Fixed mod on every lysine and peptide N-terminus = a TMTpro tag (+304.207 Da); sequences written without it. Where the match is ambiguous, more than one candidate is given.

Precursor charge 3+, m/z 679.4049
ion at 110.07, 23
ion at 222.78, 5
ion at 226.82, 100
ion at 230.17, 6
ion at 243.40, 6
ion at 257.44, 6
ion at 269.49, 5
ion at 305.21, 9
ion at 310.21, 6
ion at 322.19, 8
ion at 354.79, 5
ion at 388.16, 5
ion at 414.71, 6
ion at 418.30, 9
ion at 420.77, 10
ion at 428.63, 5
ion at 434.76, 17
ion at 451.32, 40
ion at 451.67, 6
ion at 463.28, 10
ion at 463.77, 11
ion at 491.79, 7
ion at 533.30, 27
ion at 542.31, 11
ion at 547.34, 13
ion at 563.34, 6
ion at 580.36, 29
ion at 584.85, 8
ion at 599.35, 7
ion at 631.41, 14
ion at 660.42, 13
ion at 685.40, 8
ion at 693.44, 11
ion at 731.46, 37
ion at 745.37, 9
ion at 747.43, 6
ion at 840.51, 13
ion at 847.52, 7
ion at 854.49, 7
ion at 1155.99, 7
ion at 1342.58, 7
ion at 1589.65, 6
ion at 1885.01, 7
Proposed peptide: LELAHGGTLFLEK - 99%
Mods: only the fixed ones
Formula: C82[13C]14H156N18[15N]4O25
Monoisotopic mass: 2035.1963 Da
Bond coverage: 12 of 12
Measured neutral mass: 2035.193 Da
Peak labels: 451.32 y1+, 580.36 y2+, 693.44 y3+, 840.51 y4+, 420.77 y4++, 584.85 y8++, 418.30 b1+, 547.34 b2+, 660.42 b3+, 731.46 b4+, 434.76 b5++, 463.28 b6++, 491.79 b7++, 542.31 b8++, 563.34 y2-NH3+, 533.30 b8-H2O++, 322.19 internal LAH, 110.07 Imm-H, 305.21 whole tag, 463.77 b6++ isotope

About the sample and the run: enzyme=trypsin. For these measurements the instrument was Orbitrap Fusion Lumos.